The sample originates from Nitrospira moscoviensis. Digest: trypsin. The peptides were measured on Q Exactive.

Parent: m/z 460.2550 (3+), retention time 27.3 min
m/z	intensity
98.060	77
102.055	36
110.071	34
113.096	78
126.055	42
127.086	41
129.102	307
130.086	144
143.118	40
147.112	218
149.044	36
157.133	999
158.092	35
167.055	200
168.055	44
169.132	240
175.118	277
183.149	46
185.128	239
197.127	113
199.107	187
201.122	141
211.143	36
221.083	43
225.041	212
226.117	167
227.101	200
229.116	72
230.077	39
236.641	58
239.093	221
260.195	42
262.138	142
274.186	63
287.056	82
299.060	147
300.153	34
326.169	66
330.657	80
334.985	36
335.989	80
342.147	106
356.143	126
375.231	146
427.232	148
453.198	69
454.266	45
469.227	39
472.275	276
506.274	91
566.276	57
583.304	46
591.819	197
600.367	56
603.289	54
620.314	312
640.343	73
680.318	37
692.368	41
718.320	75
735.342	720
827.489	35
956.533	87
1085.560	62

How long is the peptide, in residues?
12 residues.

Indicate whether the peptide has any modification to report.
No reportable modification.

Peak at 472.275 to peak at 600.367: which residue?
Observed 128.092, residue mass 128.095, matched to lysine (K).

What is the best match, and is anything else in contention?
{"VPPEELNKPLDK": 0.99}

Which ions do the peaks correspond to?
102.055 is immonium E, 129.102 is y1-18, 130.086 is y1-17, 147.112 is y1, 169.132 is a2, 197.127 is b2, 236.641 is y4^2, 262.138 is y2, 326.169 is int(PLD), 356.143 is int(PEE), 427.232 is y11^3, 453.198 is int(PPEE), 454.266 is y4-18, 469.227 is int(PEEL), 472.275 is y4, 566.276 is int(PPEEL), 583.304 is y10-17^2, 591.819 is y10^2, 600.367 is y5, 640.343 is y11^2, 680.318 is int(PPEELN), 827.489 is y7, 956.533 is y8